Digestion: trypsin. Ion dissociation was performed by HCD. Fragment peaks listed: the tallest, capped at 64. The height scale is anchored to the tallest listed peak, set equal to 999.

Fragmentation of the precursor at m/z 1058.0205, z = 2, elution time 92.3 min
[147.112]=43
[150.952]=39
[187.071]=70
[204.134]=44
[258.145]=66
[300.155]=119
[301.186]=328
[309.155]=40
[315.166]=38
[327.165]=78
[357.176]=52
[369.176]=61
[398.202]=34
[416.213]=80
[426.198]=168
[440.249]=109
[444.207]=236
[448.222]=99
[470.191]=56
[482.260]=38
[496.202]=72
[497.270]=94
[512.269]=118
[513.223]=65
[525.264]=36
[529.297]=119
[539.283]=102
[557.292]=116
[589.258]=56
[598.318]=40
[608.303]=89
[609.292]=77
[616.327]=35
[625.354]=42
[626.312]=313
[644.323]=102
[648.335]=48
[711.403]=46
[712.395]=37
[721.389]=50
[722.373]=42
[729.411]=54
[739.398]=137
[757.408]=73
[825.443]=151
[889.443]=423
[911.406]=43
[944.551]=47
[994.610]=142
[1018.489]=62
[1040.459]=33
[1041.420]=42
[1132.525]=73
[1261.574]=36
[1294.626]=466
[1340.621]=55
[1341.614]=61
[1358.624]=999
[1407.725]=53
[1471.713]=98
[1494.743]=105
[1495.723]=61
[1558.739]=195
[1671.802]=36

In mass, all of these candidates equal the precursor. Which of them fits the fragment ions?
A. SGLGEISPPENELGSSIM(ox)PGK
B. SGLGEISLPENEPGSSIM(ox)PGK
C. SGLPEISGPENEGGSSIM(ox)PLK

B. Counting the matched b and y ions gives 13 for A, 18 for B and 2 for C.

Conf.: 99%
Peaks accounted for:
147.112,y1
187.071,int GE
204.134,y2
258.145,b3
300.155,int LGE
301.186,y3
315.166,b4
357.176,int GLGE
416.213,a5
426.198,b5-H2O
444.207,b5
448.222,y4
470.191,int PENE
529.297,a6
539.283,b6-H2O
557.292,b6
616.327,a7
626.312,b7-H2O
644.323,b7
648.335,y6
729.411,a8
739.398,b8-H2O
757.408,b8
825.443,y9-CH4SO
889.443,y9
1018.489,y10
1132.525,y11
1261.574,y12
1294.626,y13-CH4SO
1340.621,y13-H2O
1341.614,y13-H2O 13C
1358.624,y13
1471.713,y14
1494.743,y15-CH4SO
1558.739,y15